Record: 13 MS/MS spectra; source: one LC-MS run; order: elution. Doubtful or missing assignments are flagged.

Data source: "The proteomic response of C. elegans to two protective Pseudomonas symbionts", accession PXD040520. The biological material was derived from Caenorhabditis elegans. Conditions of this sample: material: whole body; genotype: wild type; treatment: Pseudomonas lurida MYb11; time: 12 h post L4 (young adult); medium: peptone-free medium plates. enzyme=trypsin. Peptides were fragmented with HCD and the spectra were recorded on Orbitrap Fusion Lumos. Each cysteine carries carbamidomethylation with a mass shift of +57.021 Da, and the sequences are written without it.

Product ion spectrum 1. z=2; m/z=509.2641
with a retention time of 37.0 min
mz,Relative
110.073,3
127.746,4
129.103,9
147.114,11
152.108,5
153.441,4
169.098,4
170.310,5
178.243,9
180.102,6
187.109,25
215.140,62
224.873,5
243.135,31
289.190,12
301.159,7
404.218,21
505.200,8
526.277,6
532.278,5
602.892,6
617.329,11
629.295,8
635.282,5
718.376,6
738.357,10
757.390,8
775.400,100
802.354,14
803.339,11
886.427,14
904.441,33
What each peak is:
- 147.114: y1
- 289.190: y3
- 404.218: y4
- 617.329: y6
- 718.376: y7
- 775.400: y8
- 904.441: y9
- 243.135: b2
- 129.103: y1-H2O
- 757.390: y8-H2O
- 886.427: y9-H2O
- 215.140: a2
Top candidate: LEGTNVDAAK [almost certain, 99%]
Monoisotopic mass: 1016.5138 Da | Order not shown by the fragments: N5-V6

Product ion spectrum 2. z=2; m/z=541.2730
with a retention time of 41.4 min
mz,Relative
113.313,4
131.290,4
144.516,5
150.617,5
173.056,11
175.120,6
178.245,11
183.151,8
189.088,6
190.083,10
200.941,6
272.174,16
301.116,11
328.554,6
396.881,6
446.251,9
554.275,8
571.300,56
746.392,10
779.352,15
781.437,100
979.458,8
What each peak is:
- 175.120: y1
- 571.300: y5
- 781.437: y7
- 173.056: b2
- 301.116: b3
- 554.275: y5-NH3
Top candidate: DGQPLPNANR [highly likely, 90%]
Monoisotopic mass: 1080.5312 Da | Order not shown by the fragments: D1-G2, P4-L5, P6-N9

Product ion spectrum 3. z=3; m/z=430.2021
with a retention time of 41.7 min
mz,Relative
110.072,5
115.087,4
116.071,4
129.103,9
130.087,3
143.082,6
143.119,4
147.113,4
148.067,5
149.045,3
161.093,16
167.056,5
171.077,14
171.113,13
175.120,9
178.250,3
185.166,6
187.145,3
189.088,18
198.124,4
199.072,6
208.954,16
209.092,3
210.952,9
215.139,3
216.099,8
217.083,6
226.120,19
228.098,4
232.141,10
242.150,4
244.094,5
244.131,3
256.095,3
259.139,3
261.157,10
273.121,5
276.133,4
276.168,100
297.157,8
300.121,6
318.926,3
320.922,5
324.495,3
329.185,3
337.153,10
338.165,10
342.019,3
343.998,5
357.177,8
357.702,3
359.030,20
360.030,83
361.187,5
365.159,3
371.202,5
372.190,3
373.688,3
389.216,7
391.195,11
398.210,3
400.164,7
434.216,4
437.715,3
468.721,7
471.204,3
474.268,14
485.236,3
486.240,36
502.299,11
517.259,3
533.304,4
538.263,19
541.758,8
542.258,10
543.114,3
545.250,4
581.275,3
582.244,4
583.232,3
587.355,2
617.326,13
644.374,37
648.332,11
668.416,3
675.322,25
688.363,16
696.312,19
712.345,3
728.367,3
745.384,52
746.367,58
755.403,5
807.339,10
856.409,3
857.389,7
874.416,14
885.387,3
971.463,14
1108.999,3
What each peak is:
- 175.120: y1
- 276.168: y2
- 391.195: y3
- 538.263: y4
- 675.322: y5
- 338.165: y5 2+
- 746.367: y6
- 373.688: y6 2+
- 874.416: y7
- 437.715: y7 2+
- 971.463: y8
- 486.240: y8 2+
- 324.495: y8 3+
- 189.088: b2
- 259.139: y2-NH3
- 856.409: y7-H2O
- 857.389: y7-NH3
- 541.758: y9-H2O 2+
- 171.077: b2-H2O
- 300.121: b3-H2O
- 161.093: a2
- 297.157: internal PQA
- 400.164: internal HFD
- 434.216: internal PQAH
- 471.204: internal AHFD
- 696.312: internal PQAHFD
- 110.072: imm H
Top candidate: TSEPQAHFDTR [almost certain, 99%]
Monoisotopic mass: 1287.5844 Da | Order not shown by the fragments: T1-S2

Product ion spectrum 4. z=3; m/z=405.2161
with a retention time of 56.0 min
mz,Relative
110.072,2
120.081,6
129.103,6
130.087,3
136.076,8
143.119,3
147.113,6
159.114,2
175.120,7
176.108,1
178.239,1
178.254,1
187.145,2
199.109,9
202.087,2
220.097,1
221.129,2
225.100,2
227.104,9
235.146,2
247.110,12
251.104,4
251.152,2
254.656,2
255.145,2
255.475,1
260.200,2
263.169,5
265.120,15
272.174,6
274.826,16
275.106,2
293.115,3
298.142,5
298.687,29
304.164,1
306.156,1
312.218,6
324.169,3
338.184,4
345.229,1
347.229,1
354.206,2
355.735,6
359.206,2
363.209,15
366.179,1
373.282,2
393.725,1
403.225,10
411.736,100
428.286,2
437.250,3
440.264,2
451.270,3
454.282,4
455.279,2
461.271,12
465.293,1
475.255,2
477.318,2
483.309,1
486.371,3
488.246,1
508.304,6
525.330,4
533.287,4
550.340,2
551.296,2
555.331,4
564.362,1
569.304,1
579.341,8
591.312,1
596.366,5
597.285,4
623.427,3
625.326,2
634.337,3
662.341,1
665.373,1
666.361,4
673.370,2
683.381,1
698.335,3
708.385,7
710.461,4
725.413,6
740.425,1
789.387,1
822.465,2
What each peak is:
- 175.120: y1
- 272.174: y2
- 525.330: y4
- 263.169: y4 2+
- 596.366: y5
- 298.687: y5 2+
- 725.413: y6
- 363.209: y6 2+
- 822.465: y7
- 411.736: y7 2+
- 274.826: y7 3+
- 461.271: y8 2+
- 293.115: b2
- 255.145: y2-NH3
- 508.304: y4-NH3
- 254.656: y4-NH3 2+
- 579.341: y5-NH3
- 708.385: y6-NH3
- 354.206: y6-H2O 2+
- 403.225: y7-NH3 2+
- 275.106: b2-H2O
- 265.120: a2
- 199.109: internal PE-CO
- 227.104: internal PE
- 298.142: internal PEA
- 551.296: internal PEAPR
- 136.076: imm Y
Top candidate: EYVPEAPRPR [almost certain, 99%]
Monoisotopic mass: 1212.6251 Da | Order not shown by the fragments: E1-Y2, P7-R8

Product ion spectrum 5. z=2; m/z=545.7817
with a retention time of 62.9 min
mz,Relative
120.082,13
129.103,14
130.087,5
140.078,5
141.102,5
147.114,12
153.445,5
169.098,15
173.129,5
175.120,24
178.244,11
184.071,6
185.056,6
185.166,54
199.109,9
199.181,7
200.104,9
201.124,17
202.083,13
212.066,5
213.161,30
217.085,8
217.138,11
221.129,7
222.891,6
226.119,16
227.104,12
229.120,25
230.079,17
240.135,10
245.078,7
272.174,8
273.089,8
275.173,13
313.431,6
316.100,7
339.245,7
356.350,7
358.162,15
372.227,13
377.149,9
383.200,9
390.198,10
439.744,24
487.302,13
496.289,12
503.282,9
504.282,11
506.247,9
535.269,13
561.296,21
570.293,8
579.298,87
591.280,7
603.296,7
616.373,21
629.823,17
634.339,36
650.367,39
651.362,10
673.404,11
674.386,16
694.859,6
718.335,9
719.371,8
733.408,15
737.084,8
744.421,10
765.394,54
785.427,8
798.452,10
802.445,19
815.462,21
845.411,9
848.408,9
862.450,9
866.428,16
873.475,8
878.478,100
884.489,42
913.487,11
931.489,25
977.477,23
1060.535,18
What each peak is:
- 175.120: y1
- 535.269: y4
- 634.339: y5
- 733.408: y6
- 862.450: y7
- 977.477: y8
- 229.120: b2
- 358.162: b3
- 798.452: y7-CH4SO
- 201.124: a2
Top candidate: IDEVVNM[Oxidation]VR [highly likely, 90%]
Monoisotopic mass: 1089.5488 Da | Order not shown by the fragments: N6-V8
Probable second peptide in the scan: NDFTPEEEEQIRK, charge 3, m/z 545.59; its peaks: y1 147.114, b2 230.079, b3 377.149, y5 673.404, y6 802.445, y7 931.489, y8 1060.535

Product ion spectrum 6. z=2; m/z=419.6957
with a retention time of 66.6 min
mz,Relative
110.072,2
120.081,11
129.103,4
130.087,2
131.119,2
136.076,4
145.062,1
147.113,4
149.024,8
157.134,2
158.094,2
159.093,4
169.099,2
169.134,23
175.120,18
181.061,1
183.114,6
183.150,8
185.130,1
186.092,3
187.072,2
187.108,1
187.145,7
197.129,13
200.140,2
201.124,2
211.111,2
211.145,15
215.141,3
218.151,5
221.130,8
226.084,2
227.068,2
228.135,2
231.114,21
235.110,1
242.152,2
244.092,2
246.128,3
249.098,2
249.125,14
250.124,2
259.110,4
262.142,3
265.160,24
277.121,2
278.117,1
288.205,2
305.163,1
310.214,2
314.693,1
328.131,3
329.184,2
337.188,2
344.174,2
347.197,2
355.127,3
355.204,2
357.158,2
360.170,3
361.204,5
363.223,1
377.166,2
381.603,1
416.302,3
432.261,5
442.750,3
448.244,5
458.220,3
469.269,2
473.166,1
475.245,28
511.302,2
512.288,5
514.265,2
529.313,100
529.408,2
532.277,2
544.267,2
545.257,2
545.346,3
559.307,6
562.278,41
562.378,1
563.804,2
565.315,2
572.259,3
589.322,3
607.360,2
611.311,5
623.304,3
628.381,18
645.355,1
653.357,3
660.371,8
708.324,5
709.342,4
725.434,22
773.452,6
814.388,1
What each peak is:
- 175.120: y1
- 361.204: y2
- 475.245: y4
- 562.278: y5
- 709.342: y6
- 277.121: b2
- 158.094: y1-NH3
- 344.174: y2-NH3
- 458.220: y4-NH3
- 544.267: y5-H2O
- 545.257: y5-NH3
- 259.110: b2-H2O
- 249.125: a2
- 120.081: imm F
- 159.093: imm W
Top candidate: EFSGGWR [almost certain, 99%]
Monoisotopic mass: 837.3770 Da | Order not shown by the fragments: none
Probable second peptide in the scan: IPVPASVR, charge 2, m/z 419.76; its peaks: b2 211.145, b3 310.214, y4 432.261, y5 529.313, y6 628.381, y7 725.434

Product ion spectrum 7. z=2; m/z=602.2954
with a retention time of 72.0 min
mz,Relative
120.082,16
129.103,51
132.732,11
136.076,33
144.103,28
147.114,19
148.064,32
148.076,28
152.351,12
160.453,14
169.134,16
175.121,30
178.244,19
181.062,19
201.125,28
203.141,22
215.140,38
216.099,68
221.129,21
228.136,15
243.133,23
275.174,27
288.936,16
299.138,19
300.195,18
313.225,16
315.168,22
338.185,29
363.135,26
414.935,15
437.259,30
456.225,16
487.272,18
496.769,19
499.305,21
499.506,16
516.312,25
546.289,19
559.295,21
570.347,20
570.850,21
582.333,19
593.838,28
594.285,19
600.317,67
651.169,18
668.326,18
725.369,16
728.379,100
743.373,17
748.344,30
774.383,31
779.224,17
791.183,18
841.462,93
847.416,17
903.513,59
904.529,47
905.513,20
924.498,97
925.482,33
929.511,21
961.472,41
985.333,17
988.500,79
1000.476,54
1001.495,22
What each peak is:
- 175.121: y1
- 338.185: y2
- 437.259: y3
- 600.317: y4
- 728.379: y5
- 841.462: y6
- 988.500: y7
- 216.099: b2
- 363.135: b3
- 924.498: y7-CH4SO
- 299.138: b3-CH4SO
- 136.076: imm Y
Top candidate: SQM[Oxidation]LQYVYR [almost certain, 99%]
Monoisotopic mass: 1202.5754 Da | Order not shown by the fragments: S1-Q2

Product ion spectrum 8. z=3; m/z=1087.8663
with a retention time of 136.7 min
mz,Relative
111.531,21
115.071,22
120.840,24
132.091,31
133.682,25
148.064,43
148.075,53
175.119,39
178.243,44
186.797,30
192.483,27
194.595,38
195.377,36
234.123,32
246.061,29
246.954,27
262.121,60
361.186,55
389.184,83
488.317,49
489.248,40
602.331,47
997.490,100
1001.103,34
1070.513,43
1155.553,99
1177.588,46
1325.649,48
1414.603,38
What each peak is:
- 175.119: y1
- 488.317: y4
- 997.490: y9
- 1155.553: y11
- 1325.649: y13
- 262.121: b2
- 361.186: b3
- 489.248: b4
- 602.331: b5
- 234.123: a2
Top candidate: NFVQIFQADKPAQCSTTGLSAGSYSDLSLR [highly likely, 90%]
Monoisotopic mass: 3260.5772 Da | Order not shown by the fragments: N1-F2, F6-T17, G18-L19, S20-A21, G22-D26, L27-L29

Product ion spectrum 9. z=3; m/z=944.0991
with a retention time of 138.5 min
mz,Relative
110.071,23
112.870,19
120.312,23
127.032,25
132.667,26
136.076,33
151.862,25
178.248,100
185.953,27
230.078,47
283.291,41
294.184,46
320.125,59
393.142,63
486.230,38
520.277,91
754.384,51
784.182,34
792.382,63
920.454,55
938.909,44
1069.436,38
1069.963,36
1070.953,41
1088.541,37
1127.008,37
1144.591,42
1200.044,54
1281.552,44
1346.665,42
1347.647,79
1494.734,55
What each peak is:
- 294.184: y2
- 520.277: y4
- 792.382: y7
- 920.454: y8
- 320.125: b3
- 486.230: b5-H2O
- 110.071: imm H
- 136.076: imm Y
Top candidate: GFDALDYQEHTDYELIQSANPEFK [about even, 60%]

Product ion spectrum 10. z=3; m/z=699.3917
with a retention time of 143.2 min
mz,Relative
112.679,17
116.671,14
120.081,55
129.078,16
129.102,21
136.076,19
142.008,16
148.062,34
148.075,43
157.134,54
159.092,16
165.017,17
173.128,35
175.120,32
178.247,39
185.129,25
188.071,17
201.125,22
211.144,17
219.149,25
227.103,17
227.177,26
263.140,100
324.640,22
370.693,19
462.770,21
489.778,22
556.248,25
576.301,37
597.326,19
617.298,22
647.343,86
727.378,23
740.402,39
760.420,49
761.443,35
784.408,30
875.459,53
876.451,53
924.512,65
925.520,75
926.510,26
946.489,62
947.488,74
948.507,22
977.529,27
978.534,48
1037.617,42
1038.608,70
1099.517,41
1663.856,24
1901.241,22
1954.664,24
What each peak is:
- 576.301: y5
- 647.343: y6
- 760.420: y7
- 875.459: y8
- 946.489: y9
- 185.129: b2
- 924.512: b9
- 462.770: b9 2+
- 1037.617: b10
- 129.102: y1-H2O
- 157.134: a2
- 925.520: b9 M+1
- 947.488: y9 M+1
Top candidate: AIGEKPSLQLLADIASDNLK [highly likely, 90%]
Monoisotopic mass: 2095.1525 Da | Order not shown by the fragments: A1-I2, G3-Q9, S16-K20

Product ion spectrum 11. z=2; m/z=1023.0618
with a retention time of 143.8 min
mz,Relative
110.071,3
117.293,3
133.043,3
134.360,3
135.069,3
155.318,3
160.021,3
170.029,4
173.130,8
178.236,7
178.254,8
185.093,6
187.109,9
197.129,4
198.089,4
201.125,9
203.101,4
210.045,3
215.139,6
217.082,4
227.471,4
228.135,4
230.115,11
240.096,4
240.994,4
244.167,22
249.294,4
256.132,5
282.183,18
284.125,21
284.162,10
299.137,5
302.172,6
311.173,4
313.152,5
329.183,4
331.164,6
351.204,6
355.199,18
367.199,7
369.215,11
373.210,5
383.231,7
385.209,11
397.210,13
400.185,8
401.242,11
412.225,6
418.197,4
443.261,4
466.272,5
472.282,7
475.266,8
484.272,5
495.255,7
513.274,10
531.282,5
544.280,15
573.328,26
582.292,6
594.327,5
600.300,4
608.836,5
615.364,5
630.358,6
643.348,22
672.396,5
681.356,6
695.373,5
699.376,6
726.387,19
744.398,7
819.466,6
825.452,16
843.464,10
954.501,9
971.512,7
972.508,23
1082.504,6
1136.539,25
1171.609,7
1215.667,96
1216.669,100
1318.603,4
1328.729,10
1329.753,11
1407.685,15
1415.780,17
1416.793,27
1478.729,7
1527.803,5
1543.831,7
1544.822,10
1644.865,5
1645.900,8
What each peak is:
- 244.167: y2
- 373.210: y3
- 472.282: y4
- 573.328: y5
- 672.396: y6
- 819.466: y7
- 1215.667: y11
- 1415.780: y13
- 187.109: b2
- 401.242: b4
- 355.199: y3-H2O
- 282.183: b3-H2O
- 383.231: b4-H2O
- 699.376: b7-H2O
- 284.125: internal PGE
- 284.162: internal SIT-H2O
- 302.172: internal SIT
- 311.173: internal QSL-H2O
- 313.152: internal TTQ-H2O
- 329.183: internal QSL
- 331.164: internal TTQ
- 397.210: internal LPGE
- 418.197: internal TTQS
- 544.280: internal PGEIF
- 643.348: internal PGEIFV
- 1216.669: y11 M+1
- 1416.793: y13 M+1
Top candidate: VSITTQSLPGEIFVTVEPK [almost certain, 99%]
Monoisotopic mass: 2044.1092 Da | Order not shown by the fragments: V1-S2, I3-T4, T5-Q6, S7-L8, P9-I12, P18-K19

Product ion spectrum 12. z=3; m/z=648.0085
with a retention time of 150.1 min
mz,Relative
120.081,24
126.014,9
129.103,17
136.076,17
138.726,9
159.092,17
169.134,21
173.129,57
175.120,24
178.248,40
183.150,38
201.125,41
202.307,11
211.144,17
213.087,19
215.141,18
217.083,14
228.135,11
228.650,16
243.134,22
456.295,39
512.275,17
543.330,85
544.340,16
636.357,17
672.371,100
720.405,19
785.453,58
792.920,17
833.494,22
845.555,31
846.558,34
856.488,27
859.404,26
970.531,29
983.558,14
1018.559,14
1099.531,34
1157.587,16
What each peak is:
- 175.120: y1
- 456.295: y4
- 228.650: y4 2+
- 543.330: y5
- 672.371: y6
- 785.453: y7
- 856.488: y8
- 970.531: y9
- 201.125: b2
- 859.404: b8
- 1157.587: b11
- 512.275: b5-H2O
- 173.129: a2
- 183.150: internal PI-CO
- 211.144: internal PI
- 215.141: internal EI-CO
- 217.083: internal SE
- 228.135: internal LN
- 243.134: internal EI
Top candidate: TVSEIVDDLNALESPIAR [almost certain, 99%]
Monoisotopic mass: 1941.0055 Da | Order not shown by the fragments: T1-V2, S3-D8, P15-A17

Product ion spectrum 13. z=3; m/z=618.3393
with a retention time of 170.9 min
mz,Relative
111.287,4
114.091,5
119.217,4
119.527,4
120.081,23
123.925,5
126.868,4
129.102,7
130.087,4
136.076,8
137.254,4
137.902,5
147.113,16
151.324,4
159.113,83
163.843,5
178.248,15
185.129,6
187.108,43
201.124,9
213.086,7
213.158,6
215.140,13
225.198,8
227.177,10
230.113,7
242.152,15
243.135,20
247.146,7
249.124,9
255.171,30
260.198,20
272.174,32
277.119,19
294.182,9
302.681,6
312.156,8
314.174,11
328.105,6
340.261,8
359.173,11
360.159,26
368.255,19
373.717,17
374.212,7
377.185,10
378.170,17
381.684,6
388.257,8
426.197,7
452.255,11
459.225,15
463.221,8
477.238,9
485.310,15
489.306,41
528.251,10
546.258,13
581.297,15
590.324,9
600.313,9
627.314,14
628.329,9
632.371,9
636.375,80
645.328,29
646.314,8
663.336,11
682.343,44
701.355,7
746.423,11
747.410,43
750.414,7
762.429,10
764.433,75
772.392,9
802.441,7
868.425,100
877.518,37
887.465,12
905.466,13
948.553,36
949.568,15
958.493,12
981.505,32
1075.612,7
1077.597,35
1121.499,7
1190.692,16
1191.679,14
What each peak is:
- 147.113: y1
- 260.198: y2
- 388.257: y3
- 489.306: y4
- 636.375: y5
- 764.433: y6
- 877.518: y7
- 948.553: y8
- 1077.597: y9
- 1190.692: y10
- 187.108: b2
- 463.221: b4
- 663.336: b6
- 905.466: b8
- 129.102: y1-H2O
- 130.087: y1-NH3
- 746.423: y6-H2O
- 747.410: y6-NH3
- 373.717: y6-H2O 2+
- 546.258: b5-H2O
- 645.328: b6-H2O
- 958.493: b9-H2O
- 159.113: a2
- 185.129: internal AL
- 201.124: internal TV
- 215.140: internal LE-CO
- 230.113: internal TQ
- 242.152: internal LQ
- 243.135: internal LE
- 247.146: internal VF
- 249.124: internal FT
- 277.119: internal FE
- 314.174: internal LEA
- 359.173: internal QFT-H2O
- 360.159: internal FET-H2O
- 377.185: internal QFT
- 378.170: internal FET
- 477.238: internal VFET
- 120.081: imm F
Top candidate: SVFETVLEALQFTQIK [almost certain, 99%]
Monoisotopic mass: 1851.9982 Da | Order not shown by the fragments: S1-V2, F3-E4, T5-V6